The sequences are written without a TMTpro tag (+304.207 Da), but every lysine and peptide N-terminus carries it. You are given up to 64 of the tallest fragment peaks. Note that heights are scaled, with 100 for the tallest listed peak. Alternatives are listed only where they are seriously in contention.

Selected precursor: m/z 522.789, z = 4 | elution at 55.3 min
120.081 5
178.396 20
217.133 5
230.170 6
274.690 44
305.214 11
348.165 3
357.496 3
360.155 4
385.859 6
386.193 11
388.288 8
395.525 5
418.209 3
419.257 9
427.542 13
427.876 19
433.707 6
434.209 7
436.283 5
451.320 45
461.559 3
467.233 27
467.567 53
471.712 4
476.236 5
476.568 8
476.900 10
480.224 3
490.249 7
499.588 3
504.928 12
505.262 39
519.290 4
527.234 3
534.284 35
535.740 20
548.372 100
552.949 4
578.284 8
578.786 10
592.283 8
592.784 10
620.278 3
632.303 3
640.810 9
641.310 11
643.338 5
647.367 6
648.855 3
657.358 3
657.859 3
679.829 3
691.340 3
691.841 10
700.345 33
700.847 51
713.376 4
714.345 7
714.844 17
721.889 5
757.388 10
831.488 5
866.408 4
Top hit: NDLQEQLPFIPK plus a calcium ion in place of two protons (+37.947 Da), site not determined - 90%
Taxon: Saccharomyces cerevisiae; Measured neutral mass: 2087.127 Da
Fragment ions:
120.081 5 Imm-F
178.396 20 unknown
217.133 5 unknown
230.170 6 unknown
274.690 44 y2 2+
305.214 11 intact tag
348.165 3 unknown
357.496 3 unknown
360.155 4 unknown
385.859 6 unknown
386.193 11 unknown
388.288 8 unknown
395.525 5 unknown
418.209 3 unknown
419.257 9 b1
427.542 13 unknown
427.876 19 unknown
433.707 6 unknown
434.209 7 unknown
436.283 5 unknown
451.320 45 y1
461.559 3 unknown
467.233 27 unknown
467.567 53 unknown
471.712 4 unknown
476.236 5 unknown
476.568 8 unknown
476.900 10 unknown
480.224 3 unknown
490.249 7 unknown
499.588 3 unknown
504.928 12 unknown
505.262 39 unknown
519.290 4 unknown
527.234 3 unknown
534.284 35 b2
535.740 20 unknown
548.372 100 y2
552.949 4 unknown
578.284 8 unknown
578.786 10 unknown
592.283 8 unknown
592.784 10 unknown
620.278 3 unknown
632.303 3 unknown
640.810 9 unknown
641.310 11 unknown
643.338 5 unknown
647.367 6 b3
648.855 3 unknown
657.358 3 y8 2+
657.859 3 y8 2+ isotope
679.829 3 unknown
691.340 3 unknown
691.841 10 unknown
700.345 33 unknown
700.847 51 unknown
713.376 4 unknown
714.345 7 unknown
714.844 17 unknown
721.889 5 unknown
757.388 10 unknown
831.488 5 unknown
866.408 4 unknown

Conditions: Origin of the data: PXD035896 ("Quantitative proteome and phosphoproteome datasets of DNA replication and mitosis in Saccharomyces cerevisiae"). Derived from Saccharomyces cerevisiae. The sample: strain: W303; material: cells; genotype: wild type; medium: YEPD (yeast extract, peptone, glucose); method: TMT isobaric labelling. The protease here was trypsin. Fragmentation mode: HCD.